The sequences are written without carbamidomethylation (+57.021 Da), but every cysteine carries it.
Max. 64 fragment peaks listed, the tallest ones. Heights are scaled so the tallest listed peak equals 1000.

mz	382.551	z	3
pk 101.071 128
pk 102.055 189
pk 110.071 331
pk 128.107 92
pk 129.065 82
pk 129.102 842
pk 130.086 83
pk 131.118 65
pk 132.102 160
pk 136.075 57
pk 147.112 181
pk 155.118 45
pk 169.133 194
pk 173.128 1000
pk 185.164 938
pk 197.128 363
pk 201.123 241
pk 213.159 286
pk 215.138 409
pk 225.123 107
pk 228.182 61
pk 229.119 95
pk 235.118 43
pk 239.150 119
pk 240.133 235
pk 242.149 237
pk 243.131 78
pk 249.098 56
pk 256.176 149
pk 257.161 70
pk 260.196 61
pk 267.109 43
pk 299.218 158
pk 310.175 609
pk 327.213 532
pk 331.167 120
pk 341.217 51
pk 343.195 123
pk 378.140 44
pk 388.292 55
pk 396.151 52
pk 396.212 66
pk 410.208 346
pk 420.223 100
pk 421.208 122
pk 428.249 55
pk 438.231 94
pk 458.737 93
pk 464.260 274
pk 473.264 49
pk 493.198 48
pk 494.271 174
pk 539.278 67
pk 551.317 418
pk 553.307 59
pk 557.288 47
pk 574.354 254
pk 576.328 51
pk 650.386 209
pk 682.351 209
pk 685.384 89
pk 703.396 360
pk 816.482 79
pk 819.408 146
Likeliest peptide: TVEIEGEKIK
Estimated confidence: 99%
Mods: none
Molecular formula: C50H88N12O18
Bonds covered: 7 of 9
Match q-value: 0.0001
Protein's organism: Homo sapiens
Fragment ions:
147.11 y_1
260.20 y_2
388.29 y_3
574.35 y_5
703.40 y_6
816.48 y_7
473.26 y_8++
201.12 b_2
129.10 y_1-H2O
130.09 y_1-NH3
685.38 y_6-H2O
343.20 y_6-H2O++
464.26 y_8-H2O++
173.13 a_2
428.25 int GEKI
102.06 imm E

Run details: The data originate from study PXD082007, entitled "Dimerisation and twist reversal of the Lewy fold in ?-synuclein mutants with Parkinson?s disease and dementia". In terms of species, the sample is from Homo sapiens. Sample conditions: material: brain; extract: sarkosyl-insoluble fraction; method: label-free LC-MS/MS, Q Exactive Plus. Peptides were generated by digestion with trypsin. Which fragmentation method? HCD.